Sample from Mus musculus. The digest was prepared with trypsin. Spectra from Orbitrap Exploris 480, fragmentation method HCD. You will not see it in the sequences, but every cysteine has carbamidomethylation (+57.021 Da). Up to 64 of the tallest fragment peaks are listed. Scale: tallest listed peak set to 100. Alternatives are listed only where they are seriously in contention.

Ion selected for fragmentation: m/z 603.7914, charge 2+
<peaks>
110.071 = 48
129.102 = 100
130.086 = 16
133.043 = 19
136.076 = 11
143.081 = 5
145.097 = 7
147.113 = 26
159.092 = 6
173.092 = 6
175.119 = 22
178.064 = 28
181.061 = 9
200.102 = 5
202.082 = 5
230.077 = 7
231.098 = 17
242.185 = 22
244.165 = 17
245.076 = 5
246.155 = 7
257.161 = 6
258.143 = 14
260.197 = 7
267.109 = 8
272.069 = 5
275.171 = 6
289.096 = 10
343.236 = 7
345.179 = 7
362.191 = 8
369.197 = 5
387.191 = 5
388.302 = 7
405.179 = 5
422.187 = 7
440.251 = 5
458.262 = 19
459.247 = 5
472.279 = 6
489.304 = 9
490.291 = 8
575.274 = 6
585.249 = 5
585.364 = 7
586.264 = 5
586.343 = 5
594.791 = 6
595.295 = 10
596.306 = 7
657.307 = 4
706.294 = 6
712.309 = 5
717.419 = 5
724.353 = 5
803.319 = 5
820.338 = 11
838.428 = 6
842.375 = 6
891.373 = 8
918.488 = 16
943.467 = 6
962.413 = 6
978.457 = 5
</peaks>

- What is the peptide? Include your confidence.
  - CQSNLDTLQK, probability 0.99

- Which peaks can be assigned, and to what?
  129.102 y1-H2O | 130.086 y1-NH3 | 133.043 a1 | 147.113 y1 | 257.161 y2-H2O | 258.143 y2-NH3 | 272.069 b2-NH3 | 275.171 y2 | 289.096 b2 | 472.279 y4-NH3 | 489.304 y4 | 585.249 b5-H2O | 594.791 p-H2O++ | 717.419 y6 | 918.488 y8

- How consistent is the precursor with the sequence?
  From the calculated m/z, 603.7928, an error of -2.3 ppm follows.

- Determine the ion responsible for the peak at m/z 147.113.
  The signal at m/z 147.113 is annotated y1: the last residue (K), charge 1+.